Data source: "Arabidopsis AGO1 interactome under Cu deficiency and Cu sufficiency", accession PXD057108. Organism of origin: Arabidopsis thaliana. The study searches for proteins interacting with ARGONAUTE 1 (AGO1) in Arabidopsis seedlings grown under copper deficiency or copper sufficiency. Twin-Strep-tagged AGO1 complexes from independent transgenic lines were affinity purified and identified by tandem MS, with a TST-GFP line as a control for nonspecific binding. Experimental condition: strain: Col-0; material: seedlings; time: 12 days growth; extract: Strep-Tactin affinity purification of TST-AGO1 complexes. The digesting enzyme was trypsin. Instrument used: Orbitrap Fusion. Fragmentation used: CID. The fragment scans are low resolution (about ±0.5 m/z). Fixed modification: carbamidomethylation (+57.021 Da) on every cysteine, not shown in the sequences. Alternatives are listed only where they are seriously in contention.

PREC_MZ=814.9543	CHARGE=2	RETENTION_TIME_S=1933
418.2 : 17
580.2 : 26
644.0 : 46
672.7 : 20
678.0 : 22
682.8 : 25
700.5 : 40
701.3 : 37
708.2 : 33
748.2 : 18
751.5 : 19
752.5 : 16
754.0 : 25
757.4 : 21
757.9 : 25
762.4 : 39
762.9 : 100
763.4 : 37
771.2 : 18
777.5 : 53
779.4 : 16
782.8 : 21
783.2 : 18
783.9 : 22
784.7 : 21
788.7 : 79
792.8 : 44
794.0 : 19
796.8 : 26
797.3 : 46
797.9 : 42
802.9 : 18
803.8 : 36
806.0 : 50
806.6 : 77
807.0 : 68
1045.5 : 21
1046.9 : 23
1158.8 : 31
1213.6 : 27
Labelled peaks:
1045.5 → y8+
1158.8 → y9+ +L
644.0 → y10++ +K
672.7 → y11++ +G
708.2 → y12++ +A
806.0 → prec-H2O++
ID: TLAGKLEEEQIKNR
Certainty: 90%
Mods: none; Formula: C69H121N21O24; Calculated monoisotopic mass: 1627.8893 Da; Error: +2.9 ppm; Neutral mass: 1627.894 Da; Order taken from the database: T1-L2, E7-R14